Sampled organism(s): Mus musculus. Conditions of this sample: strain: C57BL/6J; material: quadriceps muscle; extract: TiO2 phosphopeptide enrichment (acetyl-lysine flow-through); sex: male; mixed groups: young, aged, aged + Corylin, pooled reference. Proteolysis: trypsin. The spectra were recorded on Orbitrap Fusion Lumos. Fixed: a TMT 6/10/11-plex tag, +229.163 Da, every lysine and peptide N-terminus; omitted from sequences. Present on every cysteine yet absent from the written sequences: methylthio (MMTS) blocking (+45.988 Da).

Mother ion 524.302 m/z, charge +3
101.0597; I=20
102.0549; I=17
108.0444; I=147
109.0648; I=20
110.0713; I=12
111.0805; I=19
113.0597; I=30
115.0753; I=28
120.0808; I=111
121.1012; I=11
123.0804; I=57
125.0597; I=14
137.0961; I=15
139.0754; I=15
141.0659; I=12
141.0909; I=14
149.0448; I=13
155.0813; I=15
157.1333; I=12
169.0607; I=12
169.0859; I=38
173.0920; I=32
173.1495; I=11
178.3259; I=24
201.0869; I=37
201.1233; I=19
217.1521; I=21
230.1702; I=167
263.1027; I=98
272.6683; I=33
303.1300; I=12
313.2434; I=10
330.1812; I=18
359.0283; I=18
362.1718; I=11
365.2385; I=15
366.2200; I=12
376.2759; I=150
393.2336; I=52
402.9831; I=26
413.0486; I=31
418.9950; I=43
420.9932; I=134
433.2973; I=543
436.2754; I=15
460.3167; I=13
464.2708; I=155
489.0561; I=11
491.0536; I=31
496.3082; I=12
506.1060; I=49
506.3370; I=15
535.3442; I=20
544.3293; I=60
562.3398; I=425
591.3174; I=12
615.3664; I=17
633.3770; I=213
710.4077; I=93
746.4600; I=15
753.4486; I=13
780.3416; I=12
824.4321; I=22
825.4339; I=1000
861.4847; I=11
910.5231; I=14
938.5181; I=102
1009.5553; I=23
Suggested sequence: YAVFDLAEGK - 0.99
PTMs: only the fixed ones; Intensity explained: 77%; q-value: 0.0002; Source protein: Myomesin 2 (Myom2, Q14BI5); Residues: 570-579; Neutral mass: 1569.884 Da; Stretches of unproven order: V3-F4
Identified fragments: 376.2759 [y1], 433.2973 [y2], 217.1521 [y2^2+], 562.3398 [y3], 633.3770 [y4], 746.4600 [y5], 861.4847 [y6], 393.2336 [b1], 464.2708 [b2], 710.4077 [b4], 825.4339 [b5], 938.5181 [b6], 1009.5553 [b7], 544.3293 [y3-H2O], 272.6683 [y3-H2O^2+], 615.3664 [y4-H2O], 365.2385 [a1], 436.2754 [a2], 535.3442 [a3], 910.5231 [a6], 173.0920 [int(AE-CO)], 201.0869 [int(AE)], 263.1027 [int(FD)], 362.1718 [int(VFD)], 102.0549 [imm. E], 120.0808 [imm. F], 230.1702 [whole tag]